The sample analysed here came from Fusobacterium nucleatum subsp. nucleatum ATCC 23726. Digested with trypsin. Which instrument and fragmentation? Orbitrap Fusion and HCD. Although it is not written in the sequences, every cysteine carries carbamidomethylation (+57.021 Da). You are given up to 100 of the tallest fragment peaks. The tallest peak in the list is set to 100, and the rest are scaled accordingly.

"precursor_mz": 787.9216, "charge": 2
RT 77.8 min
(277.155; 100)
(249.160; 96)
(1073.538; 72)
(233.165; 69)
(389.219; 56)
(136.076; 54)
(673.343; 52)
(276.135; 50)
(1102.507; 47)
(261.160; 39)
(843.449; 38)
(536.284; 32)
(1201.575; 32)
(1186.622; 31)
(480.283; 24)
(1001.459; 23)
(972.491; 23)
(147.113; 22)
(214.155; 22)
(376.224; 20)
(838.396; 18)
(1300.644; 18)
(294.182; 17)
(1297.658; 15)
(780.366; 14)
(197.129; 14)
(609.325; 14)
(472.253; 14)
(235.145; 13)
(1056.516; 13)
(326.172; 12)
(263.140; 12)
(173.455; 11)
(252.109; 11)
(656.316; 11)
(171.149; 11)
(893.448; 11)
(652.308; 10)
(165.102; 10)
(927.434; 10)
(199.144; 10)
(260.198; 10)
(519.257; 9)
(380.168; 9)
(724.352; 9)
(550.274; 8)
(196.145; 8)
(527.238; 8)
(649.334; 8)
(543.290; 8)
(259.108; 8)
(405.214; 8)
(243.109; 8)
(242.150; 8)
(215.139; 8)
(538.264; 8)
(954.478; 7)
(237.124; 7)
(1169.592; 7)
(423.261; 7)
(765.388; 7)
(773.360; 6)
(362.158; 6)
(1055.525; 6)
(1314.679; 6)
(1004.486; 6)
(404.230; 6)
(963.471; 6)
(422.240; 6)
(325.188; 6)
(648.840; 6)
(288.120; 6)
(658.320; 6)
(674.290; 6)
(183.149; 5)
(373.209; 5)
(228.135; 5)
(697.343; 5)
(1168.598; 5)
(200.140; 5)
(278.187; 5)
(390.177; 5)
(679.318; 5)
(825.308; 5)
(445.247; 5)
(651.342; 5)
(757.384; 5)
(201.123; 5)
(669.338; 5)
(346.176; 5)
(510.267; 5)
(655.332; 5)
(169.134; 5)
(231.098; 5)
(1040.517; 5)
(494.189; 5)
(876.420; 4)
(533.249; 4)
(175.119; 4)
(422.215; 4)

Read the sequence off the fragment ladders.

Taking the precursor at m/z 787.9216 with its charge of 2+, we get a neutral mass of 1573.829 Da.

y fragments, read from the C-terminus, starting with one water and one proton (19.018):
y1 147.113: +128.095 = K
y2 294.182: +147.069 = F
y3 422.240: +128.058 = Q
y4 536.284: +114.044 = N
y5 673.343: +137.059 = H
y7 843.449: +170.106 = maybe A + V, or G + L/I; order not shown
y8 972.491: +129.042 = E
y9 1073.538: +101.047 = T
y10 1186.622: +113.084 = L/I
y11 1314.679: +128.057 = Q
MH+ - last y ion: 260.16 = maybe F + L/I; order not shown

Here is the b series, read from the N-terminus and starting from a proton (1.007):
b2 261.160: +260.153 = maybe F + L/I; order not shown
b3 389.219: +128.059 = Q

The steps fix {260.153}QLTE{170.106}HNQFK, where a mass stands for residues that they leave open. Read L as L or I.

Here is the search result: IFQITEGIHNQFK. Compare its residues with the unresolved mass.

260.153 Da is IF, whose residues add up to 260.152.
170.106 Da is GI, whose residues add up to 170.106.
Calculated mass 1573.825 Da; observed 1573.829 Da.

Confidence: high
Interpreted peaks:
ion	m/z
y1	147.113
y2	294.182
y3	422.240
y4	536.284
y5	673.343
y7	843.449
y8	972.491
y9	1073.538
y10	1186.622
y11	1314.679
b2	261.160
b3	389.219
y2-NH3	277.155
y3-H2O	404.230
y3-NH3	405.214
y4-NH3	519.257
y5-NH3	656.316
y8-H2O	954.478
y9-H2O	1055.525
y9-NH3	1056.516
y10-NH3	1169.592
y11-NH3	1297.658
y11-H2O++	648.840
y11-NH3++	649.334
a2	233.165
internal IT-H2O	197.129
internal QI-CO	214.155
internal IT	215.139
internal TE	231.098
internal QI	242.150
internal NQ	243.109
internal HN	252.109
internal FQ	276.135
internal TEG	288.120
internal HNQ	380.168
internal NQF	390.177
internal GIHN	422.215
internal HNQF	527.238